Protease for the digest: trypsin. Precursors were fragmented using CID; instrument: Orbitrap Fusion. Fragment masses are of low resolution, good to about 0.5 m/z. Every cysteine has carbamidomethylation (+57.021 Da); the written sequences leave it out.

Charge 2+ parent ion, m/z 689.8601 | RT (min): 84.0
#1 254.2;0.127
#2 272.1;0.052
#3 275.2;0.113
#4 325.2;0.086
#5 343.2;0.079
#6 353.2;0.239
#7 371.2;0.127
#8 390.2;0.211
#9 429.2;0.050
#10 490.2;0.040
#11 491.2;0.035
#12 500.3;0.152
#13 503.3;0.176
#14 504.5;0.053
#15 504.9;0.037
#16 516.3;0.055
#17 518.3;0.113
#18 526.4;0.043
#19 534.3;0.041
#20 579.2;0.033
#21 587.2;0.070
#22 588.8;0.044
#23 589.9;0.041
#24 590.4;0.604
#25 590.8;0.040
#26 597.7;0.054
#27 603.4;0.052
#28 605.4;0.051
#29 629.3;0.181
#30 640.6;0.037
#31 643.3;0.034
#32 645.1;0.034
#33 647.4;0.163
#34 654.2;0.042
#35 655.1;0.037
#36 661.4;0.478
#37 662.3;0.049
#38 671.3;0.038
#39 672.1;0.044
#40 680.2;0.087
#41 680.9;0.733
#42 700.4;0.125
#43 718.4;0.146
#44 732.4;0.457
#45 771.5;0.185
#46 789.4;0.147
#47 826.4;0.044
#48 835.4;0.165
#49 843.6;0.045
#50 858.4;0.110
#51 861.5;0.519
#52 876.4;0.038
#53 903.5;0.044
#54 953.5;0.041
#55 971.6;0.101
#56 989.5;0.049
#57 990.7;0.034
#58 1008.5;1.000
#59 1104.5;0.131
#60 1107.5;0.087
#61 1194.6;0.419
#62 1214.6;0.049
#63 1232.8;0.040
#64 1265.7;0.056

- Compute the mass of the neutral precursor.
  1377.706 Da, i.e. (m/z − 1.00728) × 2.

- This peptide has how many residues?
  A total of 14 residues.

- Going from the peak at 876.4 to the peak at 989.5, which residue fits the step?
  With a residue mass of 113.1, leucine or isoleucine (L/I) matches the gap of 113.1.

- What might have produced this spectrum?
  IASVFEAASLDGAK
Chance of being right: 0.99
Close rivals: none

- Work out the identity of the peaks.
  y10	1008.5
parent-H2O++	680.9
y6	590.4
y9	861.5
y7	661.4
y8	732.4
y12	1194.6
b4-H2O	353.2
y4	390.2
b8-H2O	771.5
b6-H2O	629.3
y5	503.3
b6	647.4
b5-H2O	500.3
b8	789.4
b7	718.4
b11	1104.5
b4	371.2
b3-H2O	254.2
b7-H2O	700.4
b5	518.3
y3	275.2
b9-H2O	858.4
b10-H2O	971.6
y11	1107.5
a4	343.2
y13	1265.7
b3	272.1
b13-H2O	1214.6
b10	989.5
y7 13C	662.3
y9-H2O	843.6
a5	490.2
b13	1232.8
b9	876.4
y10++	504.9
y7-H2O	643.3

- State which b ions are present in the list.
  b3, b4, b5, b6, b7, b8, b9, b10, b11 and b13.

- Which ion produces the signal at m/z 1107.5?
  The peak at m/z 1107.5 is the ion y11, which here means the last 11 residues (VFEAASLDGAK), charge 1+.